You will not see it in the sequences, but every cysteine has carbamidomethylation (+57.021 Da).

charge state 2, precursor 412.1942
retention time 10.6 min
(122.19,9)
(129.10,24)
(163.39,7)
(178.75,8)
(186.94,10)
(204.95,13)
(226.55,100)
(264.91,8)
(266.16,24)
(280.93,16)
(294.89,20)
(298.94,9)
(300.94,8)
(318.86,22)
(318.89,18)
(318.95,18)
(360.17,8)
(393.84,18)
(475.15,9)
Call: KACM[Oxidation]LGQ [uncertain, 60%]; something else [uncertain, 40%]
Precursor neutral mass: 822.374 Da
Fragment assignments:
360.17,b3

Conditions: Cleavage enzyme: trypsin. Source instrument: Orbitrap Exploris 480.